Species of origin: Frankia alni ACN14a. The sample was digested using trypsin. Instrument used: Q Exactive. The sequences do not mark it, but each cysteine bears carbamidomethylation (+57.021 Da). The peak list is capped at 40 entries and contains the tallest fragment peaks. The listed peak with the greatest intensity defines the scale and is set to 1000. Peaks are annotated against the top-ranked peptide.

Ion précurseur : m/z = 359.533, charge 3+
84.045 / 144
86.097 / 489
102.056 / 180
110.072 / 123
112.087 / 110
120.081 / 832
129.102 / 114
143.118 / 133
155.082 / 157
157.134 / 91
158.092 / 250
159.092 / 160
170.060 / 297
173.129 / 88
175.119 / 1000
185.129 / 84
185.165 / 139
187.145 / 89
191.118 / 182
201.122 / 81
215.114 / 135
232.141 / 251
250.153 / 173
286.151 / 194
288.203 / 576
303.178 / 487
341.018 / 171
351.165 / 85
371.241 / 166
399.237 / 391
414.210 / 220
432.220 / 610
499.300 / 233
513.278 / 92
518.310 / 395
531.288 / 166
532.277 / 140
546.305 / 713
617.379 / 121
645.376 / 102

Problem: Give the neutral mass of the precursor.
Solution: Using (m/z − 1.00728) × 3, the mass is 1075.577 Da.

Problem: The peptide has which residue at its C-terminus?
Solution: Arginine (R)

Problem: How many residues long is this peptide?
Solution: Length: 9 residues.

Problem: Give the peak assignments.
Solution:
y1 175.119
y2 232.141
y3 303.178
y4 432.220
y5 531.288
b2 286.151
b3 399.237
b4 546.305
b5 645.376
y1-NH3 158.092
y2-NH3 215.114
y4-H2O 414.210
y5-H2O 513.278
b3-H2O 2+ 191.118
a3 371.241
a4 518.310
a5 617.379
imm E-H2O 84.045
imm L/I 86.097
imm E 102.056
imm R-NH3 112.087
imm F 120.081

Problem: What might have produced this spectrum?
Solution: RELFVEAGR
Confidence in the match: very high

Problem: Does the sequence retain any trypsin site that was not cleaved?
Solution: 1 altogether: after R1.

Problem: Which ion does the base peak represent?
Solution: m/z 175.119 is labelled y1, which refers to the last residue (R), charge 1+.

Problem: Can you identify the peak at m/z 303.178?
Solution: m/z 303.178 is y3: the last 3 residues (AGR), charge 1+.

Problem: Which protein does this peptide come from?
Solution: Dihydroxy-acid dehydratase (ilvD, Q0RAS3), residues 217 to 225.